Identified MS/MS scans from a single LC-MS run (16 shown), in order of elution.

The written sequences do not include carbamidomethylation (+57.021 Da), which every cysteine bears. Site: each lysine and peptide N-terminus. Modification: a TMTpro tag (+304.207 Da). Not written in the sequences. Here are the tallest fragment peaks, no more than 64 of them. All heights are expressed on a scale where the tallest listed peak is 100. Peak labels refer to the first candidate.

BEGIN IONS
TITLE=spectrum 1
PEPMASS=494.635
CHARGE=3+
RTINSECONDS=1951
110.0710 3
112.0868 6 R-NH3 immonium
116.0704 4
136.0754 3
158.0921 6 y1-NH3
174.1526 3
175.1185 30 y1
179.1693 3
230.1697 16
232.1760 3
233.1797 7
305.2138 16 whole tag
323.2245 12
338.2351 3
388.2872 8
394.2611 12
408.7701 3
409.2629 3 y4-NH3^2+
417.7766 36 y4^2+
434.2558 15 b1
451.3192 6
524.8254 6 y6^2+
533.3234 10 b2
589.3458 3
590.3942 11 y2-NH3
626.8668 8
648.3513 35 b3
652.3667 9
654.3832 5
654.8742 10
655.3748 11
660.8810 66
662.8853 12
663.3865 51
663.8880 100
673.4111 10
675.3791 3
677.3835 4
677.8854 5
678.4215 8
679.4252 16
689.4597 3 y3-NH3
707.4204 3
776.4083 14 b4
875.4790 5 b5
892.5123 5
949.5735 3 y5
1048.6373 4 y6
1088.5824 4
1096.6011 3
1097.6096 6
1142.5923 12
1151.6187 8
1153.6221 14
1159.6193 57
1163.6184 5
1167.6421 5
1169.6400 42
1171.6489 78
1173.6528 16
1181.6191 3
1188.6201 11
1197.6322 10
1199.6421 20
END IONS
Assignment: EVDQVKR
Confidence in the match: almost certain
Formula: C52[13C]14H114N14[15N]4O19

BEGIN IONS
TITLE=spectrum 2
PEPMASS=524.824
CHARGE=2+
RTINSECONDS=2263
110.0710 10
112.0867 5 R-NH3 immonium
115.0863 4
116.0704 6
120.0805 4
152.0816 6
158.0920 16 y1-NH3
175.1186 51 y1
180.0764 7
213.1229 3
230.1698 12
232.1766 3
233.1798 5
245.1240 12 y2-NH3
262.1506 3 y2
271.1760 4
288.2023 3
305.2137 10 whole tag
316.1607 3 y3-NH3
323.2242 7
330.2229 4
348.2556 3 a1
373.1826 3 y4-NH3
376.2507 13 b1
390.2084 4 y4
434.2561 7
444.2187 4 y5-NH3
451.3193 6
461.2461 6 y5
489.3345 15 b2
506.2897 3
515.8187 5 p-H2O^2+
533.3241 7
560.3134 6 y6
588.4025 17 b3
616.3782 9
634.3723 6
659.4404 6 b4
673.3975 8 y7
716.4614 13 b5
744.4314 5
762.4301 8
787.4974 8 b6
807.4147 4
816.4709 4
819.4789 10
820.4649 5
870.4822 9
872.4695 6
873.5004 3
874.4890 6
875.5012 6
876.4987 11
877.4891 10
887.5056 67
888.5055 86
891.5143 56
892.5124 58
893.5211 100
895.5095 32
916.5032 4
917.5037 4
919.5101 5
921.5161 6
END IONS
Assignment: ALVAGASR
Confidence in the match: almost certain
Formula: C39[13C]7H82N12[15N]2O13

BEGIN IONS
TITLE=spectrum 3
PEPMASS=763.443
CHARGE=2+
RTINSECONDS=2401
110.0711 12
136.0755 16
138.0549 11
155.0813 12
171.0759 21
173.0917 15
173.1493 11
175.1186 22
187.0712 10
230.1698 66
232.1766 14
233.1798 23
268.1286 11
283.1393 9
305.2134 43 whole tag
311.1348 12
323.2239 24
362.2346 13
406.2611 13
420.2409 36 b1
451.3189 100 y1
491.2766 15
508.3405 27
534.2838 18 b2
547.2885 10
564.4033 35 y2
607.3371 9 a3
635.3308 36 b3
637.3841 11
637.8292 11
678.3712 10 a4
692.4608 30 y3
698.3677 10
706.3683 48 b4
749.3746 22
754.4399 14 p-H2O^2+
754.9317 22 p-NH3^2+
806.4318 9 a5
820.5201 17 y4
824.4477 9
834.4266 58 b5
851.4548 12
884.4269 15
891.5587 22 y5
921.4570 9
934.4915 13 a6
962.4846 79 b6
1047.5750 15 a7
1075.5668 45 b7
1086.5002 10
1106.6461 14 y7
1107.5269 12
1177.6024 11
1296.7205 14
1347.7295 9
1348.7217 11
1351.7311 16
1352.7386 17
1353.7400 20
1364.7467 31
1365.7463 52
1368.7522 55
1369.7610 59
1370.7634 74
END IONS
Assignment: DNTAQQIK
Confidence in the match: almost certain
Formula: C53[13C]14H114N14[15N]4O21

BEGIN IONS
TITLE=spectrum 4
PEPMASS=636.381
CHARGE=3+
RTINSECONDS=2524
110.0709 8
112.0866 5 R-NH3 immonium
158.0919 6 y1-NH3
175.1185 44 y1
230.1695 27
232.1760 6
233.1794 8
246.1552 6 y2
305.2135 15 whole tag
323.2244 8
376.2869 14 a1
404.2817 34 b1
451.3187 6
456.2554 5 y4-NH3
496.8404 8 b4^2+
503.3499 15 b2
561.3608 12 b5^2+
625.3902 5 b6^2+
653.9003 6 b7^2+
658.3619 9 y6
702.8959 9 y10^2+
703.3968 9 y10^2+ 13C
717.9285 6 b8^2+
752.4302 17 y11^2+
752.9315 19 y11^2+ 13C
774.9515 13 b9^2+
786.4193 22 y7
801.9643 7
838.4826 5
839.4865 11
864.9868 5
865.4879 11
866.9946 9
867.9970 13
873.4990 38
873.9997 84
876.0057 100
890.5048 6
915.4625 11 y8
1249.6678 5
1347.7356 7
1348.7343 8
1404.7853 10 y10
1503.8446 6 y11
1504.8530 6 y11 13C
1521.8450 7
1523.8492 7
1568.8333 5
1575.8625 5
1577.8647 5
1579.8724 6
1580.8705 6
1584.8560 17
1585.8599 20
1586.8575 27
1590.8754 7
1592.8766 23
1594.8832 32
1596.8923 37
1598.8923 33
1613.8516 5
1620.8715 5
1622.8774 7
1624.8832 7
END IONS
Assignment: VVGKEQGQNLAR
Confidence in the match: almost certain
Formula: C70[13C]14H145N21[15N]4O24

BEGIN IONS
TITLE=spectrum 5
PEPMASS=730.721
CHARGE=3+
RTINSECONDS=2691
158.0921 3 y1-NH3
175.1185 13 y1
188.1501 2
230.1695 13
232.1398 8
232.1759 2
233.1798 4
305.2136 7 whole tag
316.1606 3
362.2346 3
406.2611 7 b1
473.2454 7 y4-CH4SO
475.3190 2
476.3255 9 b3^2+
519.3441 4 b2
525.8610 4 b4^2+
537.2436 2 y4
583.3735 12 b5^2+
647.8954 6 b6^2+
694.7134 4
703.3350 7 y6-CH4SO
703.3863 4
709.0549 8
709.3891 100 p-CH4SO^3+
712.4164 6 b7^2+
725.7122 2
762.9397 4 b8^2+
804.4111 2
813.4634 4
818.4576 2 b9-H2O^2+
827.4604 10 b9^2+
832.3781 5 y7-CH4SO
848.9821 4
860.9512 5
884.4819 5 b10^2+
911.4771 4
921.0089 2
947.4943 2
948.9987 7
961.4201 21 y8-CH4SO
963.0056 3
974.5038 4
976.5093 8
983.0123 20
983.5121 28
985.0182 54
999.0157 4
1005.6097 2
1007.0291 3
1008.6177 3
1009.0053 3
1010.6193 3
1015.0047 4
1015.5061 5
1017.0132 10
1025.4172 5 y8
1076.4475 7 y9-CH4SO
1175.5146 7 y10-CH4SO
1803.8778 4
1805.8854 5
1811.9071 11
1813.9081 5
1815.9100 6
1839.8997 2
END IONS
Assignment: TLKVDEETENTM[Oxidation]R
Confidence in the match: almost certain
Formula: C79[13C]14H158N20[15N]4O33S

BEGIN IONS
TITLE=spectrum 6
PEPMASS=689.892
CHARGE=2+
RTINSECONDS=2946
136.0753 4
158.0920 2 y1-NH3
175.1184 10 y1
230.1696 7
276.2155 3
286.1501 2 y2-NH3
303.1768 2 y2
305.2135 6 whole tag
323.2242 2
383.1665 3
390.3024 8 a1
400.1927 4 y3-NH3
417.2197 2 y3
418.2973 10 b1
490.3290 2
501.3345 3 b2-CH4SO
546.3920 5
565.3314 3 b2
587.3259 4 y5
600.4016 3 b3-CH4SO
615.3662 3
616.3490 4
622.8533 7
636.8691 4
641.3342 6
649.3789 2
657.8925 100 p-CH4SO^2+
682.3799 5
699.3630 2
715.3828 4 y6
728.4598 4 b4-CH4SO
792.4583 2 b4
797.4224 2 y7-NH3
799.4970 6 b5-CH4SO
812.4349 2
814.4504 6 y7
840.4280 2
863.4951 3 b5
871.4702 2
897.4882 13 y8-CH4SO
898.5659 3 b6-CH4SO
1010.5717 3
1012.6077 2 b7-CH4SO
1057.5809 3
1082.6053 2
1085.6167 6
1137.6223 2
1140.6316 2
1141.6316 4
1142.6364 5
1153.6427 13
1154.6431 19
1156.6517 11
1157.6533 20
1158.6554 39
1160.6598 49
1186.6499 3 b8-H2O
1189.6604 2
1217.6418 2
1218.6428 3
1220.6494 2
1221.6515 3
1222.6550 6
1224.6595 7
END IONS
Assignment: LM[Oxidation]VQAVNQR
Confidence in the match: highly likely
Formula: C52[13C]7H104N16[15N]2O17S

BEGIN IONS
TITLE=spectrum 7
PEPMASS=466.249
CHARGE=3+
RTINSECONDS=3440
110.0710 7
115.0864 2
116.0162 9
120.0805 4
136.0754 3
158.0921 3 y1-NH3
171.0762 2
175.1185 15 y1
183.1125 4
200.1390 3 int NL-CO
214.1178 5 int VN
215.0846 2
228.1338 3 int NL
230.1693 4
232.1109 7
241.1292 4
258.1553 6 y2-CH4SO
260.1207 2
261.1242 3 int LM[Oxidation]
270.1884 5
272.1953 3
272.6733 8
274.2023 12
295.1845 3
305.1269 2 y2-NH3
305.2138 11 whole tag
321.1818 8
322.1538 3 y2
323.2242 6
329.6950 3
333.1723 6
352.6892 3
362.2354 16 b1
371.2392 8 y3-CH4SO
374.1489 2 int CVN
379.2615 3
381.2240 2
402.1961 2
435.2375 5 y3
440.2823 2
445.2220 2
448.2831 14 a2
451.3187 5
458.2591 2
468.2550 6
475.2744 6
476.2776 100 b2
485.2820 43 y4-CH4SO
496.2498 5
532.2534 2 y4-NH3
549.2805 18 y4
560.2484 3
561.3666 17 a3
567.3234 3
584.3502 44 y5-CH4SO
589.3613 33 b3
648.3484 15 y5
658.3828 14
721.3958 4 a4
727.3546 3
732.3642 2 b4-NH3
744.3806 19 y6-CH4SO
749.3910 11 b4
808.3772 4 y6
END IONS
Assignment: GNLCVNLM[Oxidation]R
Confidence in the match: almost certain
Formula: C51[13C]7H102N16[15N]2O17S2

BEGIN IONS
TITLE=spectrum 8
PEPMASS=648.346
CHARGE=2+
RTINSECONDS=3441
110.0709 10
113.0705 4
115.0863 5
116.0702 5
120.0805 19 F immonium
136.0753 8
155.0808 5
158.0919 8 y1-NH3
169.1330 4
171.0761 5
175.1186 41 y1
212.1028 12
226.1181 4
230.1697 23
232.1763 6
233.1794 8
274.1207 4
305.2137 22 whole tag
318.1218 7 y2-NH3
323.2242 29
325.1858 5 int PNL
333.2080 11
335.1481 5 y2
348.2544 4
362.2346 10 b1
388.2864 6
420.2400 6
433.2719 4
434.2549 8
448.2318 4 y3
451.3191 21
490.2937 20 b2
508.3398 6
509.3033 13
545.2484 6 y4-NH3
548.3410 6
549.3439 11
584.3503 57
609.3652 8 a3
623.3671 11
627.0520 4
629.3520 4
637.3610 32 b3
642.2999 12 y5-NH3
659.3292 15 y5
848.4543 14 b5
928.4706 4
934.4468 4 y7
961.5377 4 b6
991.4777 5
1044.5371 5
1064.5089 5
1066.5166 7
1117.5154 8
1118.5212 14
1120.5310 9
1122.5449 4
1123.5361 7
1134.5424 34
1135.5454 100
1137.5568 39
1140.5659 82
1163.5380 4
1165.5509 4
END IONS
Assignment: GQFPNLCR
Confidence in the match: almost certain
Formula: C50[13C]7H91N15[15N]2O15S

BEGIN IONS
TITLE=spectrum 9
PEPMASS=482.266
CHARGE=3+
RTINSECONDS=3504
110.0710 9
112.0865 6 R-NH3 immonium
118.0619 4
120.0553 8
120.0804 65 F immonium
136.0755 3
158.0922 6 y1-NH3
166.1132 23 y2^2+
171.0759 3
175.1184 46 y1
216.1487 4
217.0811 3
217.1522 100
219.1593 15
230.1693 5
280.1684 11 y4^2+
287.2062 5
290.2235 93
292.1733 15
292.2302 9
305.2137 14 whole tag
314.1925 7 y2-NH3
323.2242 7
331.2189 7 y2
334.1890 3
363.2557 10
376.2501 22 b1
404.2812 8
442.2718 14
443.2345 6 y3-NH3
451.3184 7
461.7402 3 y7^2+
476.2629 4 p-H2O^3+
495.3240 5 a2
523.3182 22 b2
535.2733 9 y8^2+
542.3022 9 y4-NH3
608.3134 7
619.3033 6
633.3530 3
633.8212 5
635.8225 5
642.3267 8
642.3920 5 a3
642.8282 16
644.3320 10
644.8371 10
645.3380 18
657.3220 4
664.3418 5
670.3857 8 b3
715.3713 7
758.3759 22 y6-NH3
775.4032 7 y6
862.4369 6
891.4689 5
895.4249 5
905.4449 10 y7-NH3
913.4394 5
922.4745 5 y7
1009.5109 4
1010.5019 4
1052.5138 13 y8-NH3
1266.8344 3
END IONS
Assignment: AFFSEVERR
Confidence in the match: almost certain
Formula: C59[13C]7H102N16[15N]2O18

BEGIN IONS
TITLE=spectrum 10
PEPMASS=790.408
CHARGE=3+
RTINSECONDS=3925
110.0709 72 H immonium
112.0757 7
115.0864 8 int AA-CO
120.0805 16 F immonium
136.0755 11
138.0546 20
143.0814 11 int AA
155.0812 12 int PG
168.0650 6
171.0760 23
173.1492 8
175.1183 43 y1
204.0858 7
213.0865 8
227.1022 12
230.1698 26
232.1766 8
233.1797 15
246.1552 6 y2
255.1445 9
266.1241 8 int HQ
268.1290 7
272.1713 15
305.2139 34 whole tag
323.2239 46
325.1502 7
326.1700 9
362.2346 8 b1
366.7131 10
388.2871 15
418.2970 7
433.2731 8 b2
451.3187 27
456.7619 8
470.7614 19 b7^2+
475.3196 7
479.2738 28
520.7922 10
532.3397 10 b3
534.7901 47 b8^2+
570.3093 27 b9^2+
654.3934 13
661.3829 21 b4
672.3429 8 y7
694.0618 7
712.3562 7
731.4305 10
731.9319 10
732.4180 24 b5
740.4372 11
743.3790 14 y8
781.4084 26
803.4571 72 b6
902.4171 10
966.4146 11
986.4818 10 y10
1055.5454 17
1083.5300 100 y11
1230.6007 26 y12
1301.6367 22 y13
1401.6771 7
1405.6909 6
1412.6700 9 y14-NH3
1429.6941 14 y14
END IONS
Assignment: GAVEAAHQAFPGWAGQSPGAR
Confidence in the match: almost certain
Formula: C99[13C]7H158N30[15N]2O30

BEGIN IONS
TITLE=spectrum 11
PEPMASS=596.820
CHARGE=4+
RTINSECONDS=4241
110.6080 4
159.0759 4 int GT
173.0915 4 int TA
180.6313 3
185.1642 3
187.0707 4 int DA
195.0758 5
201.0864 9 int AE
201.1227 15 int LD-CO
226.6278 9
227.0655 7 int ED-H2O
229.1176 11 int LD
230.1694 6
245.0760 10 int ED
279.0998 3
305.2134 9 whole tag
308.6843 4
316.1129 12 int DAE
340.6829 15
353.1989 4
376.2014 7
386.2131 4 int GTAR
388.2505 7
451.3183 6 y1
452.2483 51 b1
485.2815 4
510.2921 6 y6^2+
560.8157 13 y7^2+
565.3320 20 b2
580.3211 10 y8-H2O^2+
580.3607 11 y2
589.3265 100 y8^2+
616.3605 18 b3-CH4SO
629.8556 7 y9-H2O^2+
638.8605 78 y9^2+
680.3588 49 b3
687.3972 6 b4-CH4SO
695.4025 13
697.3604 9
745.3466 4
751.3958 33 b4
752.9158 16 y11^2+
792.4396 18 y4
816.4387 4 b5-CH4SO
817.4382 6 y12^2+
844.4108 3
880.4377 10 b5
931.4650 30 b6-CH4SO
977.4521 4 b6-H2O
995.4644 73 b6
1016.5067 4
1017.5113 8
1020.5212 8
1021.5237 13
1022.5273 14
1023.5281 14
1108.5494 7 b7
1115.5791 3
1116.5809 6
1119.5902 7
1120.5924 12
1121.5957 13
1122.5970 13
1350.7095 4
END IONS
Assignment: M[Oxidation]LDAEDIVGTARPDEK
Confidence in the match: almost certain
Formula: C89[13C]14H172N22[15N]4O35S

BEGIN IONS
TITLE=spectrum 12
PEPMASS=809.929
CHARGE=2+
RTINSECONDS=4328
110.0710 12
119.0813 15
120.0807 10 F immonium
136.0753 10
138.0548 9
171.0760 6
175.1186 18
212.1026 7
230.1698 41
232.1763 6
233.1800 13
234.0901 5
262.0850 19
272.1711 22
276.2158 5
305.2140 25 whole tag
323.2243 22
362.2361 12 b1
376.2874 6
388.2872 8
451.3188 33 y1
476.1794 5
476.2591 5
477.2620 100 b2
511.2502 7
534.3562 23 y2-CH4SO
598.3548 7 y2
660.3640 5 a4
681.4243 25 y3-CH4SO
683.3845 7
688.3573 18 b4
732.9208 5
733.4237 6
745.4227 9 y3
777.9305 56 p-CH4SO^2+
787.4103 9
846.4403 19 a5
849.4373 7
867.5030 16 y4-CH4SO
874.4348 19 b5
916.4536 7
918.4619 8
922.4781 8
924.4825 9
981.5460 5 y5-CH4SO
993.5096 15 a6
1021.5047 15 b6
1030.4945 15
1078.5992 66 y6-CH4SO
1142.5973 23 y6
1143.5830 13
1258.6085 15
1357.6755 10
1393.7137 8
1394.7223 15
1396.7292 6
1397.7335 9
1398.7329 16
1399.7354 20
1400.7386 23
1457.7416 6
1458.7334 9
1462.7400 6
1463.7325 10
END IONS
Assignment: GDPNWFM[Oxidation]K
Confidence in the match: almost certain
Formula: C62[13C]14H113N13[15N]4O19S

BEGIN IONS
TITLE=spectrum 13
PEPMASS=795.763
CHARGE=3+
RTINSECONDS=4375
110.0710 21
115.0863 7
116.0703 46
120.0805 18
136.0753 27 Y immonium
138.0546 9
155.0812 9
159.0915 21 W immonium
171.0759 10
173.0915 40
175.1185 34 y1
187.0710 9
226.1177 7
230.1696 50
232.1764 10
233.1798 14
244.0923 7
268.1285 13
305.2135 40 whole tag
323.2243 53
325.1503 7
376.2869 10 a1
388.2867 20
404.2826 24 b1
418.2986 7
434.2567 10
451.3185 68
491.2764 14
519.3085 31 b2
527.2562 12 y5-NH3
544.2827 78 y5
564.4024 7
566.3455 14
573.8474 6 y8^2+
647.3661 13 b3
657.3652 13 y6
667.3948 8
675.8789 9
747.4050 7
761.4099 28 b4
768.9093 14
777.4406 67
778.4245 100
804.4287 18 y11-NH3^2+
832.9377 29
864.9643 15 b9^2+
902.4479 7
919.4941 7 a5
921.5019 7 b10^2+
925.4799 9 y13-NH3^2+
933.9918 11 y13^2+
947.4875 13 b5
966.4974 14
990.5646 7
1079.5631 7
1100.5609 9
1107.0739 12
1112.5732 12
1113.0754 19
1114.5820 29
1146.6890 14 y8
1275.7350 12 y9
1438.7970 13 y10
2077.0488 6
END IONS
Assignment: VDQNWYEGKIPGTNR
Confidence in the match: almost certain
Formula: C94[13C]14H167N25[15N]4O31

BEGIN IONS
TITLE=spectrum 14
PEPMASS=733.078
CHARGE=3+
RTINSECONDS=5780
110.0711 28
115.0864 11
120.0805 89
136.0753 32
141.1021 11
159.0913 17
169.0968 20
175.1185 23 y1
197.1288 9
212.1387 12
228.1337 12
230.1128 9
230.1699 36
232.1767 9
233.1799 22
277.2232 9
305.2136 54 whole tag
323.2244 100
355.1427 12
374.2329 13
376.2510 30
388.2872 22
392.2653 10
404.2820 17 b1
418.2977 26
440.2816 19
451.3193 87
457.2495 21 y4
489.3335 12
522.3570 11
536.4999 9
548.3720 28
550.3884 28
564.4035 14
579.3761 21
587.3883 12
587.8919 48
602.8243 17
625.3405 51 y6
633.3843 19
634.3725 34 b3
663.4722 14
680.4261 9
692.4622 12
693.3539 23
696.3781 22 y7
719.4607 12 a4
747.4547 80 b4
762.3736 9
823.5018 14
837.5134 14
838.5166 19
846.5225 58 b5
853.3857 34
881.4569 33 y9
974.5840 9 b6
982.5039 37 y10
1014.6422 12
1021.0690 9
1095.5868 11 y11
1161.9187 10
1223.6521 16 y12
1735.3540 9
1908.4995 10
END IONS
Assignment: VTELVQQLTGQAPAPGQR
Confidence in the match: almost certain
Formula: C89[13C]7H162N26[15N]2O30

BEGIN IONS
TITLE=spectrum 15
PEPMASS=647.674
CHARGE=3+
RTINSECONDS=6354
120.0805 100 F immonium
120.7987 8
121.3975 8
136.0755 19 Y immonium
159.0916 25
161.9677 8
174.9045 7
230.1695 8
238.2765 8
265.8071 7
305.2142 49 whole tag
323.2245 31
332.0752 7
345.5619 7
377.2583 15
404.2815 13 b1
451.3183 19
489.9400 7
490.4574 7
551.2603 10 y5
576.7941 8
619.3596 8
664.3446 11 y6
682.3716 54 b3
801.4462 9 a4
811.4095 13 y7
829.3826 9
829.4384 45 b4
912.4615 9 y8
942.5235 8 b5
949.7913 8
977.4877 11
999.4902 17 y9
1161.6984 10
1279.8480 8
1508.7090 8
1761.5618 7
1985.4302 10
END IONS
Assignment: VYDFLSTFITSGMR
Confidence in the match: almost certain
Formula: C83[13C]7H138N18[15N]2O25S

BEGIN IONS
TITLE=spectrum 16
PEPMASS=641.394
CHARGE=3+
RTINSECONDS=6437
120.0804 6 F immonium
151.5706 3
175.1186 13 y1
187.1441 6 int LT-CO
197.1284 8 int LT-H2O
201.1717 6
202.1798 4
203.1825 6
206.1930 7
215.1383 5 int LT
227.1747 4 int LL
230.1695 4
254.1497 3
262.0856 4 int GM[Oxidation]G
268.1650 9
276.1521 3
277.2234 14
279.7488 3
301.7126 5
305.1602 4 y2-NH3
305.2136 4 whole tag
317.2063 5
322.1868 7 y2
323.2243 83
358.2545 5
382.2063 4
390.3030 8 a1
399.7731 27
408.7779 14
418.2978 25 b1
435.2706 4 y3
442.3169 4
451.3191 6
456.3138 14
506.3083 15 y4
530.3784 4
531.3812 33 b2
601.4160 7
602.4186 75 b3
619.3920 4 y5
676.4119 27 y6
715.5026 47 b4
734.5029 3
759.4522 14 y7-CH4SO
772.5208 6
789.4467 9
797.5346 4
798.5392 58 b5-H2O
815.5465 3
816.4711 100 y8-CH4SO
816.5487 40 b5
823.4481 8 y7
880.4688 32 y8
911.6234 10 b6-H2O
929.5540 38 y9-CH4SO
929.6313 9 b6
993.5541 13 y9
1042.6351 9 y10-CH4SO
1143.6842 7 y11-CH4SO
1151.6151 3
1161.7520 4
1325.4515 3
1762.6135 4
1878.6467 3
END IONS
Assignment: LIALTLLGM[Oxidation]GLALFR
Confidence in the match: highly likely
Formula: C84[13C]7H157N19[15N]2O21S

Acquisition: Biological source: Homo sapiens. enzyme=trypsin. Acquired on Orbitrap Exploris 480 with HCD.